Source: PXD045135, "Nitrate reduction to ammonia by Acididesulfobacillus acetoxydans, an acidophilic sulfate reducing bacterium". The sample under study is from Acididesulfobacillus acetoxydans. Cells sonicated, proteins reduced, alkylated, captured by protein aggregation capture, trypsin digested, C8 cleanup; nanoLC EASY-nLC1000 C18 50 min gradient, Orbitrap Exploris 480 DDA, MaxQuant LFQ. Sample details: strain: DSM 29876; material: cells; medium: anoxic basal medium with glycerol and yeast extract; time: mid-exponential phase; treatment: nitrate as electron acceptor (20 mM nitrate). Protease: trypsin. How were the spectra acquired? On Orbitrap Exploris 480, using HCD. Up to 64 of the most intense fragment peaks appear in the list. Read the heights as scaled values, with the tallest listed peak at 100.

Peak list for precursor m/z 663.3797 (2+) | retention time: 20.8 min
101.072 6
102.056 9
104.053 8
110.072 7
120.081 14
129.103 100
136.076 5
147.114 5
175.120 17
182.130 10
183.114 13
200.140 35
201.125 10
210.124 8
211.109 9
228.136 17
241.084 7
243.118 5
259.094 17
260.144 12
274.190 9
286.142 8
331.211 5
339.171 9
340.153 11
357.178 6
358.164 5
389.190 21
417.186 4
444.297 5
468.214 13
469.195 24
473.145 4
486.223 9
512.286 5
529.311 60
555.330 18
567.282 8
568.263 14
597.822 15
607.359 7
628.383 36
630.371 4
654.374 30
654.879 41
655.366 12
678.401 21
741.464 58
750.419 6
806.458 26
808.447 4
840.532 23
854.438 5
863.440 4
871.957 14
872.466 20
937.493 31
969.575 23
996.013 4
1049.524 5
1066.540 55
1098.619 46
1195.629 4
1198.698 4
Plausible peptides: {"QVEEVIVPVASR": "confident"}
Precursor error: +7.4 ppm
Share of listed intensity explained: 52%
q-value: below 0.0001
Protein: Oligoendopeptidase F (DEACI_1068, A0A8S0Y288)
Observed mass: 1324.745 Da
Order not fixed by the main ion series: Q1-V2, P8-S11
Labelled peaks: 101.072 a1+; 102.056 imm E; 175.120 y1+; 200.140 a2+; 210.124 b2-H2O+; 211.109 b2-NH3+; 228.136 b2+; 241.084 internal EE-H2O; 259.094 internal EE; 339.171 b3-H2O+; 340.153 b3-NH3+; 357.178 b3+; 358.164 internal VEE; 468.214 b4-H2O+; 469.195 b4-NH3+; 486.223 b4+; 512.286 y5-NH3+; 529.311 y5+; 567.282 b5-H2O+; 568.263 b5-NH3+; 628.383 y6+; 654.374 parent-H2O++; 654.879 parent-H2O++ iso1; 741.464 y7+; 840.532 y8+; 969.575 y9+; 1098.619 y10+
Likely also present: MKEMQAYIGVR (2+, m/z 663.34): 260.144 b2+; 274.190 y2+; 331.211 y3+; 389.190 b3+; 444.297 y4+; 607.359 y5+; 806.458 y7+; 937.493 y8+; 1066.540 y9+